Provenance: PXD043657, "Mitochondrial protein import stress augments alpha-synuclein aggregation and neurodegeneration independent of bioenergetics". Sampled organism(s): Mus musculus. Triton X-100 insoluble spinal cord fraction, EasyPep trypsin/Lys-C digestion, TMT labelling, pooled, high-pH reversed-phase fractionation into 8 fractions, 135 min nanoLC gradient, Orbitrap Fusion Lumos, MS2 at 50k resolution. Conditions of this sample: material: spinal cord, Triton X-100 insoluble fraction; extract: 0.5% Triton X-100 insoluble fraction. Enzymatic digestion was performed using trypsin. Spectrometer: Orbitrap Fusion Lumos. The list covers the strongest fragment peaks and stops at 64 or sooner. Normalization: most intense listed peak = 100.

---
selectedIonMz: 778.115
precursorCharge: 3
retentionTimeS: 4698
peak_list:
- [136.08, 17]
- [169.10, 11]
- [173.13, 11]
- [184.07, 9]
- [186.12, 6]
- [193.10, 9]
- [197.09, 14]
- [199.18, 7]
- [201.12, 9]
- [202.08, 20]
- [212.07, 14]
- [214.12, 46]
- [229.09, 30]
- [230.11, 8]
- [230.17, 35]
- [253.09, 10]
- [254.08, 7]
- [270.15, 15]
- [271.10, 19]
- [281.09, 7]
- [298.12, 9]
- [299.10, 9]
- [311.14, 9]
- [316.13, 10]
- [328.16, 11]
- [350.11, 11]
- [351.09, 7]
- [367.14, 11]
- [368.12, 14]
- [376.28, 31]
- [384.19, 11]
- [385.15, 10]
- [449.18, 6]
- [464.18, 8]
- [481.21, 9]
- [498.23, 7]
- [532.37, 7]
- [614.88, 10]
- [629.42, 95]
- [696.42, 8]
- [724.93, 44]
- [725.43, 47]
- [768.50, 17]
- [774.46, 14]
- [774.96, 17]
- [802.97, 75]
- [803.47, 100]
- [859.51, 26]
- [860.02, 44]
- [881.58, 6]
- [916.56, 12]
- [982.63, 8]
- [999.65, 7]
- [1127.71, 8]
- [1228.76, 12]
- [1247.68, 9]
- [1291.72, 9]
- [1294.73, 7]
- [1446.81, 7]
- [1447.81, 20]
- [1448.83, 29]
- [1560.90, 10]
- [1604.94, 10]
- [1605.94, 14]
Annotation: Imm-Y (136.08) | int(SL-CO) (173.13) | int(NS-H2O) (184.07) | a2 (186.12) | b2-NH3 (197.09) | int(SL) (201.12) | int(NS) (202.08) | b2 (214.12) | int(NN) (229.09) | int(TQ) (230.11) | intact tag (230.17) | int(NNS-H2O) (298.12) | b3-NH3 (311.14) | int(NNS) (316.13) | b3 (328.16) | y1 (376.28) | y3 (532.37) | y9++ (614.88) | y4 (629.42) | y10++ (696.42) | y11++ (724.93) | y11++ M+1 (725.43) | y5-NH3 (768.50) | y12++ (774.46) | y12++ M+1 (774.96) | y13++ (802.97) | y13++ M+1 (803.47) | y14++ (859.51) | y14++ M+1 (860.02) | y6-NH3 (881.58) | y7-NH3 (982.63) | y7 (999.65) | y8 (1127.71) | y9 (1228.76) | y13 (1604.94) | y13 M+1 (1605.94)
Proposed peptide: VNNSSLIGVGYTQTLRPGVK[+229.1629] (confidence 99%)
Modified residues: a TMT 6/10/11-plex tag on K20
Monoisotopic mass: 2331.3113 Da
Intensity explained: 74%
Cleavages seen: 13 of 19
Species: Mus musculus
Observed mass: 2331.323 Da